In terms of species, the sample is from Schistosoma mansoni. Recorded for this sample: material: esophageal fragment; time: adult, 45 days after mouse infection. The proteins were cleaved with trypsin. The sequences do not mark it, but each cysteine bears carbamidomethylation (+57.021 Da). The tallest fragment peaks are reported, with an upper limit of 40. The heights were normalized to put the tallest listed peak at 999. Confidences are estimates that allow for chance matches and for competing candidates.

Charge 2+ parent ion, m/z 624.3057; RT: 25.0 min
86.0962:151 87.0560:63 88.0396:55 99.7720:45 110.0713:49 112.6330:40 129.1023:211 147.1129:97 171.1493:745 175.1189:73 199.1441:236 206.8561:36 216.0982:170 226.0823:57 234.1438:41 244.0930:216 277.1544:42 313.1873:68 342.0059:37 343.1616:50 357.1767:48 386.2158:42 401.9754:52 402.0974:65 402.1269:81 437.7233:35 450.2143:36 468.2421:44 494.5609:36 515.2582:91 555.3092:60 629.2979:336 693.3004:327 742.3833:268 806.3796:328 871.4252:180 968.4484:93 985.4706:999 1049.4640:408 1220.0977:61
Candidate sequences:
* VVNELNEM[Oxidation]QR (confidence 99%)
Modified residues: oxidation on M8 | Formula: C50H86N16O19S | Error: -0.6 ppm | Matched intensity: 82% | Cleavages seen: 6 of 9 | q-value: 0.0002 | Observed mass: 1246.597 Da | Order not shown by the fragments: N6-E7, M8-Q9
Annotation:
86.0962 151 L/I immonium
87.0560 63 N immonium
88.0396 55 unknown
99.7720 45 unknown
110.0713 49 unknown
112.6330 40 unknown
129.1023 211 unknown
147.1129 97 unknown
171.1493 745 a2
175.1189 73 y1
199.1441 236 b2
206.8561 36 unknown
216.0982 170 int NE-CO
226.0823 57 int NE-H2O
234.1438 41 unknown
244.0930 216 int NE
277.1544 42 unknown
313.1873 68 b3
342.0059 37 unknown
343.1616 50 int VNE
357.1767 48 int NEL
386.2158 42 y3-CH4SO
401.9754 52 unknown
402.0974 65 unknown
402.1269 81 unknown
437.7233 35 unknown
450.2143 36 y3
468.2421 44 unknown
494.5609 36 unknown
515.2582 91 y4-CH4SO
555.3092 60 b5
629.2979 336 y5-CH4SO
693.3004 327 y5
742.3833 268 y6-CH4SO
806.3796 328 y6
871.4252 180 y7-CH4SO
968.4484 93 unknown
985.4706 999 y8-CH4SO
1049.4640 408 y8
1220.0977 61 unknown